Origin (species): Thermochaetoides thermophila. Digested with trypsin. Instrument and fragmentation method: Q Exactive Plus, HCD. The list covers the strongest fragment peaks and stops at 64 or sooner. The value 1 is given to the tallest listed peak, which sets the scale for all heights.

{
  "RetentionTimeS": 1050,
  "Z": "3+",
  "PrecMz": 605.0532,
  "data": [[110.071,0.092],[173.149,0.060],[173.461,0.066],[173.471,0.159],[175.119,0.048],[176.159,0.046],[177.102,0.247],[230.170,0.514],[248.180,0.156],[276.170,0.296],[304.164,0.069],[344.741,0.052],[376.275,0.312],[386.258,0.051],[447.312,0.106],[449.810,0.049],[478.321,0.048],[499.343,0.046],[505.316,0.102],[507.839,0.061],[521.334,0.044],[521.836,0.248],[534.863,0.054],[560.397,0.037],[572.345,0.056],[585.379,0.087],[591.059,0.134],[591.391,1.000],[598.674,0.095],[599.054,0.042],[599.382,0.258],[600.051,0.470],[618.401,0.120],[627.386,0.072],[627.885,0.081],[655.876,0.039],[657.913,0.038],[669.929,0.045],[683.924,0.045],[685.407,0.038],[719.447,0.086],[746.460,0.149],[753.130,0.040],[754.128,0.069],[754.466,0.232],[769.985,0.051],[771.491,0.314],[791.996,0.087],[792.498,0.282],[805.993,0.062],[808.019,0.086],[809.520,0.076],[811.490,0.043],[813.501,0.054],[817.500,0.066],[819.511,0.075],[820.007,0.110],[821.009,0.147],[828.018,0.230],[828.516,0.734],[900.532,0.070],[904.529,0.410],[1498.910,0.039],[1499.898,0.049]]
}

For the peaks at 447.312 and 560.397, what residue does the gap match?
A gap of 113.085 fits leucine or isoleucine (L/I), residue mass 113.084.

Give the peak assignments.
376.275  y1 +K[TMT6plex]
447.312  y2 +A
560.397  y3 +L
771.491  y5 +PN
657.913  y7^2 +K[TMT6plex]E[Carbamidomethyl]
386.258  b2 +[TMT6plex]-GV
499.343  b3 +L
521.836  b5^2 +K[TMT6plex]E[Carbamidomethyl]
627.386  b7^2 +PN
683.924  b8^2 +L
719.447  b9^2 +A
754.466  y5-NH3
599.054  parent-H2O^3
599.382  parent-NH3^3
230.170  tag ion
627.885  b7^2+i

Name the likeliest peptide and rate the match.
  [TMT6plex]-GVLK[TMT6plex]E[Carbamidomethyl]PNLAK[TMT6plex] (confidence 90%)

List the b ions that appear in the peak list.
b2, b3, b5, b7, b8 and b9.

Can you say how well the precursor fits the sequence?
The calculated value is m/z 605.0553, and the resulting error is -3.5 ppm.

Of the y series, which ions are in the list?
y1, y2, y3, y5 and y7.